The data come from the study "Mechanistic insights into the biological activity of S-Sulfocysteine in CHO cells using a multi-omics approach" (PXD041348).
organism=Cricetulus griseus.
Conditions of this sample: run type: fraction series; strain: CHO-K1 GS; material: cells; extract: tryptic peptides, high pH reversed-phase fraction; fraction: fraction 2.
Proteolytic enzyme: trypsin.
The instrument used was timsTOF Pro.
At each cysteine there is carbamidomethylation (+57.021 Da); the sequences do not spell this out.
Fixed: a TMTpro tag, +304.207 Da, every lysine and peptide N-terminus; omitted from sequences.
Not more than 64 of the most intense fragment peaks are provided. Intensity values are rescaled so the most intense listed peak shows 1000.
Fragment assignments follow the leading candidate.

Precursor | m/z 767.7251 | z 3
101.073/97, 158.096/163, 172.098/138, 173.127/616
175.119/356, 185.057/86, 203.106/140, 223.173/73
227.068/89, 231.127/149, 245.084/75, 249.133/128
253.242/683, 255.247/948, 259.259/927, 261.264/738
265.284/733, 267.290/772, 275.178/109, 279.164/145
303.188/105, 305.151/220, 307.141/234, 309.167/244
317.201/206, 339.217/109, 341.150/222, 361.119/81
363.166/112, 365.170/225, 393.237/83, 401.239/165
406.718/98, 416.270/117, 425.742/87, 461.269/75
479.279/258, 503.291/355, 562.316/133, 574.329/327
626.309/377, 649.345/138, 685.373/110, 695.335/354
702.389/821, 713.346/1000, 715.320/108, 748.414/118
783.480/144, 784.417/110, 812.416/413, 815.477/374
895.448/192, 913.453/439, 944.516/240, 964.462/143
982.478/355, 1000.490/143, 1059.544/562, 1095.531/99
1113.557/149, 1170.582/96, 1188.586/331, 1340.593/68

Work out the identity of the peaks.
175.12 is y(1), 503.29 is y(4), 574.33 is y(5), 702.39 is y(6), 815.48 is y(7), 944.52 is y(8), 1059.54 is y(9), 1188.59 is y(10), 479.28 is b(2), 626.31 is b(3), 713.35 is b(4), 812.42 is b(5), 913.45 is b(6), 1000.49 is b(7), 1170.58 is y(10)-H2O, 461.27 is b(2)-H2O, 562.32 is b(3)-CH4SO, 649.35 is b(4)-CH4SO, 695.34 is b(4)-H2O, 748.41 is b(5)-CH4SO, 895.45 is b(6)-H2O, 982.48 is b(7)-H2O, 784.42 is a(5), 401.24 is VTSL internal

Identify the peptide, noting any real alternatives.
SSM[+15.9949]SVTSLEDELQASIQR (0.99)

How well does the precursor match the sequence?
Calc. m/z 767.7236, error +1.9 ppm.

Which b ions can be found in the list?
b2, b3, b4, b5, b6 and b7.